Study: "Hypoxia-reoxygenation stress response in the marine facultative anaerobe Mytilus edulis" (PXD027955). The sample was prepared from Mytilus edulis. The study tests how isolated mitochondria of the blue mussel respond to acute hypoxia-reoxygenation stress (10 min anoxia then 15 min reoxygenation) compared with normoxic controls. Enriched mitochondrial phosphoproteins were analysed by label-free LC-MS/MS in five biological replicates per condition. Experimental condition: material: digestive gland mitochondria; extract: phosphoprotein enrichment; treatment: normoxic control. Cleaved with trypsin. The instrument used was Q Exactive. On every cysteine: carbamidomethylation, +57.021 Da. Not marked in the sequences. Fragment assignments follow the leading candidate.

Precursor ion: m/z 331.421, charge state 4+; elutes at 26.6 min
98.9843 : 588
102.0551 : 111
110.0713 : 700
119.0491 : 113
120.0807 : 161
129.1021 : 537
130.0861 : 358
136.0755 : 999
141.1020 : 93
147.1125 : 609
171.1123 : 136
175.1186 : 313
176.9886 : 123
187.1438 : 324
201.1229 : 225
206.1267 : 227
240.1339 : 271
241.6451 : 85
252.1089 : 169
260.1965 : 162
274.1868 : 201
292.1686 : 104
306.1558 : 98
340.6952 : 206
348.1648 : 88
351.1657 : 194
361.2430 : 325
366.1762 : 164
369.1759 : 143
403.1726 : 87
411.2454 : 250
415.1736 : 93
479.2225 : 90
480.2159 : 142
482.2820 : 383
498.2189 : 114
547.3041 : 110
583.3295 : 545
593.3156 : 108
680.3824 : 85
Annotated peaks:
y1 +R	175.1186
y2 +V	274.1868
y3 +H	411.2454
y3^2	206.1267
y4 +A	482.2820
y4^2	241.6451
y5 +T	583.3295
y5^2	292.1686
y6 +P	680.3824
y6^2	340.6952
b3 +DIH	366.1762
b4 +N	480.2159
b3-H2O	348.1648
a2	201.1229
HN internal	252.1089
HNY internal	415.1736
imm. H	110.0713
imm. Y	136.0755
Likeliest peptide: DIHNYPTAHVR
How sure: very high
Formula: C58H87N19O17; Theoretical neutral mass: 1321.6527 Da; Backbone bonds with an ion: 8 of 10; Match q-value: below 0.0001; Stretches of unproven order: D1-H3